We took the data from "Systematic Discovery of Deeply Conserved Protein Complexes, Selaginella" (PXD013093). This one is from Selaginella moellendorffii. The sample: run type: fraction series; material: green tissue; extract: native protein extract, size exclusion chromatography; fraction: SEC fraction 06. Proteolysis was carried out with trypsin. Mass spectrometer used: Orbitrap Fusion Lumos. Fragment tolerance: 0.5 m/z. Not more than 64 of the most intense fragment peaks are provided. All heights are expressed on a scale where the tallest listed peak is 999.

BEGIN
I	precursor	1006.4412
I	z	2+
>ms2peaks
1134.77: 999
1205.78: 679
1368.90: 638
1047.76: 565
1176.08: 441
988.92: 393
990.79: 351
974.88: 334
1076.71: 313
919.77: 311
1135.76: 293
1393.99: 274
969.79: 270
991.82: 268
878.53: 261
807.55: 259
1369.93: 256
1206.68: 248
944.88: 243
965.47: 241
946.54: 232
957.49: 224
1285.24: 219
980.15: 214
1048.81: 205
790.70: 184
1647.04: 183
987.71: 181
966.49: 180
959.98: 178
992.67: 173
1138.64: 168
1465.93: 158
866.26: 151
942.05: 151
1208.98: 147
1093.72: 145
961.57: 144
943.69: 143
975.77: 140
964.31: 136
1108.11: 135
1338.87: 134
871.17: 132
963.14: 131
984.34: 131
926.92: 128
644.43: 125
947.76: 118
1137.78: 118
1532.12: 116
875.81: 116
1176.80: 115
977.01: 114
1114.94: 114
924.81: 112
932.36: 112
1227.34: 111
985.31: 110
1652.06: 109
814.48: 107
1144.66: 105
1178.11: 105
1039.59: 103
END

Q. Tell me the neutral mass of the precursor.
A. That works out to 2010.868 Da: (m/z − 1.00728) × 2.

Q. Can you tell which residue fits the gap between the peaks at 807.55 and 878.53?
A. The spacing of 70.98 matches alanine (A), whose residue mass is 71.04.

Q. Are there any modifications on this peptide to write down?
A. Reportable modification: yes; oxidation on M1.

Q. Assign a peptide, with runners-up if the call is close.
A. M(ox)AFDYYASGAEDQWTLK (high)

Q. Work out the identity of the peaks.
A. 790.70 y6 | 919.77 y7 | 990.79 y8 | 1047.76 y9 | 1134.77 y10 | 1205.78 y11 | 1368.90 y12 | 1647.04 y14 | 644.43 b5 | 807.55 b6 | 878.53 b7 | 965.47 b8 | 1093.72 b10 | 966.49 b8 isotope | 991.82 y8 isotope | 1048.81 y9 isotope | 1135.76 y10 isotope | 1206.68 y11 isotope | 1369.93 y12 isotope

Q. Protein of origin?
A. (S)-2-hydroxy-acid oxidase (SELMODRAFT_266585, D8QNN2), residues 24 to 40.